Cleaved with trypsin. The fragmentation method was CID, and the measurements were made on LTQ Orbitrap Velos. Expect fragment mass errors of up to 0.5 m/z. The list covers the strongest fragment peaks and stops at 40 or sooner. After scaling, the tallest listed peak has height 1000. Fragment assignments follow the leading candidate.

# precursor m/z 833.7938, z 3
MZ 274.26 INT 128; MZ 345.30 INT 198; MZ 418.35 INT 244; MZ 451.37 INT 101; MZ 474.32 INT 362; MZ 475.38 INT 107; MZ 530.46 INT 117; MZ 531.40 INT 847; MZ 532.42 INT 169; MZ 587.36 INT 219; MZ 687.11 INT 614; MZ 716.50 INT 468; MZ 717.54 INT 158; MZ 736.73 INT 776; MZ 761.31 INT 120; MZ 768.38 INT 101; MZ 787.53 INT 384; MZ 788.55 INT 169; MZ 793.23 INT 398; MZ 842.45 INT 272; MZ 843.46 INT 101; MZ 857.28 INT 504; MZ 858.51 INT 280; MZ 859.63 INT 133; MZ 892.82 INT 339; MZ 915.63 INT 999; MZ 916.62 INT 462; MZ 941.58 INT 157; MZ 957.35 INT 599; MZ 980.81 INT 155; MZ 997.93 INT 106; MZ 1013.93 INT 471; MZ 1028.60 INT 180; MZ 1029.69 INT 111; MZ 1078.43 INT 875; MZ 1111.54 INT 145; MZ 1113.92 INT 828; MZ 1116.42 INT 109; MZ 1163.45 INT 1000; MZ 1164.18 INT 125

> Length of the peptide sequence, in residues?
It has 21 residues.

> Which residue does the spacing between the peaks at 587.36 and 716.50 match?
Observed 129.14, residue mass 129.04, matched to glutamate (E).

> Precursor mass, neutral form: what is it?
2498.360 Da; that is (m/z − 1.00728) times 3.

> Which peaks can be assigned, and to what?
274.26 y2 | 345.30 y3 | 474.32 y4 | 587.36 y5 | 716.50 y6 | 787.53 y7 | 858.51 y8 | 915.63 y9 | 1028.60 y10 | 418.35 b1 | 531.40 b2 | 687.11 b10²⁺ | 736.73 b11²⁺ | 793.23 b12²⁺ | 857.28 b14²⁺ | 892.82 b15²⁺ | 957.35 b16²⁺ | 1013.93 b17²⁺ | 1078.43 b18²⁺ | 1113.92 b19²⁺ | 1163.45 b20²⁺ | 475.38 y4 isotope | 532.42 b2 isotope | 717.54 y6 isotope | 859.63 y8 isotope | 916.62 y9 isotope | 1029.69 y10 isotope

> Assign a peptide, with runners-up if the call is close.
(itraq8)-LLPPAQDGFEVLGAAELEAVR
Est. probability: 99%
Could also be: n/a

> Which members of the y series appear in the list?
y2, y3, y4, y5, y6, y7, y8, y9 and y10.

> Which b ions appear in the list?
b1, b2, b10, b11, b12, b14, b15, b16, b17, b18, b19 and b20.

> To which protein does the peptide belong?
Immunity-related GTPase Q (Irgq, A0ABK0M2S5, Rattus norvegicus), residues 298 to 318 (shared; other genes: 1).